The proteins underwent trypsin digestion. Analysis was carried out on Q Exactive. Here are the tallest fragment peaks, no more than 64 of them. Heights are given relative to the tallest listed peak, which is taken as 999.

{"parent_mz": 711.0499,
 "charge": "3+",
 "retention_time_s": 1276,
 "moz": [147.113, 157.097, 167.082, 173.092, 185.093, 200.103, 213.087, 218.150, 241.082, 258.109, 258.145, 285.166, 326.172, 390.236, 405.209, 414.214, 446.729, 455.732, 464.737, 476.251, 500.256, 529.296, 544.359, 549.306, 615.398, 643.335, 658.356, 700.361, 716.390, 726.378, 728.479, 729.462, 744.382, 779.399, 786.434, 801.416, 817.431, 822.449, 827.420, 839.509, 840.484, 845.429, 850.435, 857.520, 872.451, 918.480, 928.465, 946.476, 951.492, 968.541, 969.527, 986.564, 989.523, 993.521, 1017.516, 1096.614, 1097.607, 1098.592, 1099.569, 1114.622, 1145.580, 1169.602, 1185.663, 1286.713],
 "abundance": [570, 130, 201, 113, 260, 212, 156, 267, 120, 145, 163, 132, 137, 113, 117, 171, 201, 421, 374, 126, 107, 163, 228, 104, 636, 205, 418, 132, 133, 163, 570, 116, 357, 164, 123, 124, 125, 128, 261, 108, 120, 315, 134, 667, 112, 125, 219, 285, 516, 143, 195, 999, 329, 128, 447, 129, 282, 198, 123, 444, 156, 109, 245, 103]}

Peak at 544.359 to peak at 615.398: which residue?
The gap equals 71.039 and corresponds to alanine (A), which has a residue mass of 71.037.

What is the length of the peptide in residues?
The peptide has 19 residues.

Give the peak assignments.
147.113 -> y1; 544.359 -> y4; 615.398 -> y5; 728.479 -> y6; 857.520 -> y7; 986.564 -> y8; 1114.622 -> y9; 1185.663 -> y10; 1286.713 -> y11; 285.166 -> b2; 529.296 -> b4; 643.335 -> b6; 744.382 -> b7; 845.429 -> b8; 946.476 -> b9; 1017.516 -> b10; 1145.580 -> b11; 872.451 -> b16++; 258.145 -> y2-NH3; 839.509 -> y7-H2O; 840.484 -> y7-NH3; 968.541 -> y8-H2O; 969.527 -> y8-NH3; 1096.614 -> y9-H2O; 1097.607 -> y9-NH3; 549.306 -> y9-NH3++; 993.521 -> y18-NH3++; 726.378 -> b7-H2O; 827.420 -> b8-H2O; 414.214 -> b8-H2O++; 928.465 -> b9-H2O; 464.737 -> b9-H2O++; 500.256 -> b10-H2O++; 716.390 -> a7; 817.431 -> a8; 918.480 -> a9; 989.523 -> a10; 173.092 -> TA internal; 200.103 -> AQ internal; 258.109 -> QE internal

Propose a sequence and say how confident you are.
QRLMGGTTTAQEEIARLQK
Probability: 95%

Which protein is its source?
OmpA-like domain-containing protein (NITMOv2_2507, A0A0K2GD97), residues 202 to 220.

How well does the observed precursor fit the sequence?
The mass error is +3.0 ppm, as the calculated m/z is 711.0478.

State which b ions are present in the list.
b2, b4, b6, b7, b8, b9, b10, b11 and b16.

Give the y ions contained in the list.
y1, y4, y5, y6, y7, y8, y9, y10 and y11.